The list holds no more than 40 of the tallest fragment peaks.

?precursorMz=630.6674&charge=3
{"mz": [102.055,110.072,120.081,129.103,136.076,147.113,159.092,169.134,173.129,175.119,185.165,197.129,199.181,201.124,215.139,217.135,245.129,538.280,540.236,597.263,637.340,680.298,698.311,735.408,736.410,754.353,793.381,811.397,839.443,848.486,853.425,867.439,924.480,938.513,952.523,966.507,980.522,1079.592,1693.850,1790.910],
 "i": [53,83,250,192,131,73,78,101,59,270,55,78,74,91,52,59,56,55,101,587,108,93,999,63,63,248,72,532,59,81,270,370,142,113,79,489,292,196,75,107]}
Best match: VPFVGHSELLLTGSYDR [90%]
PTMs: none | Chemical formula: C86H132N22O26 | Calculated mass: 1888.9683 Da | Precursor error: +6.4 ppm | Backbone bonds with an ion: 9 of 16 | Source protein: NLE domain-containing protein (Tb04.30O21.70, Q583H9) | Taxon: Trypanosoma brucei
Annotation:
m/z 102.055: immonium E
m/z 110.072: immonium H
m/z 120.081: immonium F
m/z 136.076: immonium Y
m/z 169.134: a2
m/z 175.119: y1
m/z 197.129: b2
m/z 215.139: internal-LT
m/z 217.135: internal-PF-CO
m/z 245.129: internal-PF
m/z 538.280: internal-PFVGH
m/z 540.236: y4
m/z 597.263: y5
m/z 680.298: y6-H2O
m/z 698.311: y6
m/z 793.381: y7-H2O
m/z 811.397: y7
m/z 853.425: b8
m/z 924.480: y8
m/z 938.513: a9
m/z 966.507: b9
m/z 1079.592: b10
m/z 1693.850: y15
m/z 1790.910: y16

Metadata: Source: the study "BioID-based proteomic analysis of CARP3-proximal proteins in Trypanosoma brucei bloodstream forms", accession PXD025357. The biological material was derived from Trypanosoma brucei. The sample: material: cells; time: bloodstream form. Digested with trypsin. Spectra from Q Exactive. Fragments with a clear isotope pattern were recalculated as singly charged ions.